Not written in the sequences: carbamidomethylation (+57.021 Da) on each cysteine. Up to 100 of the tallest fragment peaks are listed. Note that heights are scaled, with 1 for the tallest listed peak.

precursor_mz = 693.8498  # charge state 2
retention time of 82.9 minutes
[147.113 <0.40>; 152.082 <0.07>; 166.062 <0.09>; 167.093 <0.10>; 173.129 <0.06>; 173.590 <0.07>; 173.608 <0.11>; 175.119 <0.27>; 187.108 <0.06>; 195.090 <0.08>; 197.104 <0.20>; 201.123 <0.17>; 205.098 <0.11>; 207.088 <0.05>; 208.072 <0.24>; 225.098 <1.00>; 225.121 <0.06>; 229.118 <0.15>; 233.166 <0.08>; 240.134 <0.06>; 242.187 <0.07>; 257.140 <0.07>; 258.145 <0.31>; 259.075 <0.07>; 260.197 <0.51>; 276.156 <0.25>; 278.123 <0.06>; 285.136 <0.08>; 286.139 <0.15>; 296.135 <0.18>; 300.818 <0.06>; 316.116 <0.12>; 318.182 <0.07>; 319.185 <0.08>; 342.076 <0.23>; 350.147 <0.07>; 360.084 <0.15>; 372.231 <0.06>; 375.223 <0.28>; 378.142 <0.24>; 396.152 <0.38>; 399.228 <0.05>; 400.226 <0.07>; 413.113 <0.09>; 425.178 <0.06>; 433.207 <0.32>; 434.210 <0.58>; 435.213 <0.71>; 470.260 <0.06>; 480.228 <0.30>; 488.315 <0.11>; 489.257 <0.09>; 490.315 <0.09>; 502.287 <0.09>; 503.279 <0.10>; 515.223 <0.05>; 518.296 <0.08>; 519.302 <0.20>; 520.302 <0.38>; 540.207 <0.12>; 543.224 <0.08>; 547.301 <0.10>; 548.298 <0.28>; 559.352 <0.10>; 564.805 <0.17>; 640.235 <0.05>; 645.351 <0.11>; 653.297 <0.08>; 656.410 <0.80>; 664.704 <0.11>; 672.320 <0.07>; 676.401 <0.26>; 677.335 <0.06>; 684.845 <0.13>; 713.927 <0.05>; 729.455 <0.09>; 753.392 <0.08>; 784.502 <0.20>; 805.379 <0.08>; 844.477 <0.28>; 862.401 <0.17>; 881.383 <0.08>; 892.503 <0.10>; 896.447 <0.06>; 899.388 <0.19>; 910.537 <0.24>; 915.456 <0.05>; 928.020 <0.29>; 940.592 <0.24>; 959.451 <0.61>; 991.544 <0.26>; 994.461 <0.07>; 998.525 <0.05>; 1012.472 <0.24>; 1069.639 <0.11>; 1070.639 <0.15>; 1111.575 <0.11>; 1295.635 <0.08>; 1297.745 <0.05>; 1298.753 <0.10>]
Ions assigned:
* 147.113 = y1
* 258.145 = y2-18
* 276.156 = y2
* 286.139 = int N[+0.9840]GI
* 375.223 = y3
* 378.142 = b3-18
* 396.152 = b3
* 433.207 = int FN[+0.9840]GI
* 515.223 = a4
* 543.224 = b4
* 559.352 = y5
* 564.805 = y10^2+
* 640.235 = b5-18
* 684.845 = parent-18^2+
* 729.455 = y7
* 844.477 = y8
* 881.383 = b8-18
* 899.388 = b8
* 991.544 = y9
* 994.461 = b9-18
* 1012.472 = b9
* 1111.575 = y10-17
Best candidate: EEHFN[+0.9840]GIALVEK, 99%
PTMs: deamidation on N5 | Intensity explained: 25% | Bonds covered: 9 of 11 | Protein match: Aldo-keto reductase family 7 member A3 (Akr7a3, P38918) | Protein positions: 235-246 | Observed mass: 1385.685 Da | Residues whose order the peaks leave open: G6-I7

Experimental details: The biological material was derived from Rattus norvegicus. Recorded for this sample: strain: Sprague-Dawley; material: liver; treatment: none (standard diet alone); dose: 0 mg/kg body weight; medium: standard diet; time: 12 weeks. Digestion was done with trypsin. For these measurements the instrument was Q Exactive and fragmentation was done by HCD.